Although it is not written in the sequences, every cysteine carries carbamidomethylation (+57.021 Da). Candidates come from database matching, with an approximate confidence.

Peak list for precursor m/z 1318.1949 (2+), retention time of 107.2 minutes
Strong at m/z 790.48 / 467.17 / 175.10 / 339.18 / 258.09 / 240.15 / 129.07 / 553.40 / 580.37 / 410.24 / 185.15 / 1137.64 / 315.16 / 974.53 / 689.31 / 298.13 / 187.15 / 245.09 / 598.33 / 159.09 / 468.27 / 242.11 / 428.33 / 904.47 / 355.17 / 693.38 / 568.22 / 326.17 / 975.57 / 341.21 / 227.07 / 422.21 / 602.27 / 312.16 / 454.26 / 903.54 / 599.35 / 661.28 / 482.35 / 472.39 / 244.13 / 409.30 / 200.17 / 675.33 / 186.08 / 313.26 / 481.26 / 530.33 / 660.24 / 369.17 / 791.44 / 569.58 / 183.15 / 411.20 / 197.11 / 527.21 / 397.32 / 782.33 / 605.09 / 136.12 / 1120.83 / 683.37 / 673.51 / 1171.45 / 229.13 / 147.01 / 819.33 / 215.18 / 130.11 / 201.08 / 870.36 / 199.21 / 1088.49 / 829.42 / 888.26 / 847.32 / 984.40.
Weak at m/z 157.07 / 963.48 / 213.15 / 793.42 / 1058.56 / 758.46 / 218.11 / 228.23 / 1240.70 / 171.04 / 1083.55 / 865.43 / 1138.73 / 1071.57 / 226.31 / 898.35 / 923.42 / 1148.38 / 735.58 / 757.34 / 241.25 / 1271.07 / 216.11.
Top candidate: GSLVGALIVDDDTELYAITSTGGVIR - 0.90
Modifications: none | Error: +0.0 ppm | Matched intensity: 27% | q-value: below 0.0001 | Species: Mycolicibacterium smegmatis
Peaks accounted for: 136.12 immonium Y | 157.07 y1-H2O | 175.10 y1 | 240.15 b3-H2O | 258.09 b3 | 339.18 b4-H2O | 580.37 b7-H2O | 598.33 b7 | 602.27 y6 | 683.37 a8 | 689.31 y7 | 693.38 b8-H2O | 790.48 y8 | 791.44 y8 13C | 903.54 y9 | 974.53 y10 | 975.57 y10 13C | 1137.64 y11 | 1138.73 y11 13C

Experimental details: Taxon: Mycolicibacterium smegmatis. Conditions of this sample: material: whole cells; medium: Middlebrook 7H9; time: mid-exponential phase (OD600 0.8); genotype: nagA deletion mutant. Digest: trypsin. Mass spectrometer: Orbitrap Fusion. Fragments were measured at unit resolution, so match them within 0.5 m/z.